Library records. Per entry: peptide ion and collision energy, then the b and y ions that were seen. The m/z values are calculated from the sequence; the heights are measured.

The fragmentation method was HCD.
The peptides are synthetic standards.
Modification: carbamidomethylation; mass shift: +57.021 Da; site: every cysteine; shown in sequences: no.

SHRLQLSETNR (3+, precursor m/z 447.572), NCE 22
175.119 5 y1
191.103 5 b3 2+
195.608 1 y3 2+
225.098 28 b2
247.645 4 b4 2+
289.162 5 y2
303.646 10 y5 2+
311.675 86 b5 2+
360.188 7 y6 2+
368.217 75 b6 2+
381.199 7 b3
390.210 33 y3
411.733 46 b7 2+
424.217 4 y7 2+
476.254 22 b8 2+
480.759 2 y8 2+
494.283 7 b4
519.252 42 y4
526.778 4 b9 2+
558.810 100 y9 2+
583.799 3 b10 2+
606.284 94 y5
622.342 26 b5
627.339 10 y10 2+
719.368 33 y6
735.426 10 b6
822.458 2 b7
847.427 3 y7
951.501 1 b8
960.511 2 y8

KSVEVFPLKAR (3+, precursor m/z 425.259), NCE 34
175.119 40 y1
216.134 2 b2
246.156 10 y2
292.698 42 y5 2+
315.203 3 b3
366.232 11 y6 2+
374.251 36 y3
415.766 2 y7 2+
444.245 10 b4
480.287 5 y8 2+
487.335 33 y4
529.821 3 y9 2+
543.314 24 b5
573.338 8 y10 2+
584.388 100 y5
690.382 11 b6
731.456 21 y6
787.435 2 b7
830.525 9 y7
959.567 8 y8

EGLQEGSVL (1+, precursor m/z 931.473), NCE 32
187.071 76 b2
231.170 19 y2
300.155 54 b3
428.214 100 b4
504.266 22 y5
557.257 54 b5
632.325 13 y6
701.310 36 b7
800.378 28 b8

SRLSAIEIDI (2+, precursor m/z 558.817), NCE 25
132.102 25 y1
247.129 89 y2
360.213 18 y3
379.214 23 b7 2+
435.756 13 b8 2+
444.257 6 b4
489.255 8 y4
493.269 20 b9 2+
515.294 10 b5
602.340 4 y5
628.378 43 b6
673.377 3 y6
757.420 100 b7
870.504 70 b8
985.531 48 b9

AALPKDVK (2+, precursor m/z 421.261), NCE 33
143.081 24 b2
147.113 36 y1
246.181 59 y2
256.166 6 b3
293.682 16 y5 2+
350.224 7 y6 2+
361.208 24 y3
385.742 2 y7 2+
489.303 12 y4
586.356 100 y5
596.340 13 b6
699.440 13 y6
770.477 4 y7

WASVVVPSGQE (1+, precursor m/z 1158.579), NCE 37
148.060 4 y1
258.124 61 b2
276.119 17 y2
333.140 16 y3
345.156 78 b3
420.173 18 y4
444.224 28 b4
517.225 100 y5
543.293 17 b5
616.294 11 y6
642.361 6 b6

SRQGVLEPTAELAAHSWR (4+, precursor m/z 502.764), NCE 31
175.119 7 y1
215.114 1 b4 2+
244.140 5 b2
264.648 4 b5 2+
293.148 7 y4 2+
321.190 4 b6 2+
328.667 4 y5 2+
361.198 6 y2
364.185 5 y6 2+
385.711 4 b7 2+
413.547 60 y11 3+
420.727 14 y7 2+
429.220 16 b4
448.230 21 y3
485.249 13 y8 2+
520.767 32 y9 2+
528.289 79 b5
571.291 37 y10 2+
585.289 25 y4
619.817 100 y11 2+
641.373 62 b6
656.326 32 y5
684.339 3 y12 2+
727.363 43 y6
770.416 58 b7
840.448 25 y7
969.490 13 y8
1040.527 16 y9
1141.575 9 y10

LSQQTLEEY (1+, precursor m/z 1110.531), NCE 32
182.081 25 y1
201.123 22 b2
311.124 8 y2
329.182 51 b3
457.241 63 b4
553.250 3 y4
558.288 100 b5
671.372 29 b6
800.415 17 b7
929.457 6 b8

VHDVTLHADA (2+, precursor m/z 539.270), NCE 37
205.082 14 y2
237.135 100 b2
401.714 9 b7 2+
413.178 55 y4
489.736 21 y9 2+
526.262 8 y5
552.278 10 b5
627.310 7 y6
665.362 26 b6
726.378 10 y7
841.405 23 y8

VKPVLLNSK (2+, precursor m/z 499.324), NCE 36
147.113 7 y1
228.171 13 b2
234.145 11 y2
348.188 32 y3
385.742 22 y7 2+
449.790 4 y8 2+
461.272 31 y4
574.356 55 y5
673.424 21 y6
770.477 100 y7

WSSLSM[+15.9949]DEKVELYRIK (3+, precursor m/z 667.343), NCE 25
147.113 13 y1
274.119 27 b2
579.361 7 y4
589.351 13 y9 2+
692.445 7 y5
720.382 7 y11 2+
763.898 40 y12 2+
820.440 27 y13 2+
821.488 13 y6
863.956 100 y14 2+
907.472 93 y15 2+

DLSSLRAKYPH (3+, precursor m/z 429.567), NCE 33
156.077 60 y1
229.118 10 b2
253.130 35 y2
386.217 1 y6 2+
416.193 3 y3
442.759 3 y7 2+
486.275 14 y8 2+
529.791 100 y9 2+
586.333 9 y10 2+
615.325 2 y5

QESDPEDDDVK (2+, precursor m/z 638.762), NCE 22
147.113 9 y1
246.181 13 y2
258.108 21 b2
345.140 3 b3
361.208 3 y3
409.182 52 y7 2+
460.167 9 b4
466.696 7 y8 2+
476.235 7 y4
510.212 9 y9 2+
591.262 13 y5
720.305 5 y6
801.290 1 b7
817.357 100 y7
932.384 9 y8
1019.416 31 y9
1031.344 4 b9
1130.412 1 b10
1148.459 3 y10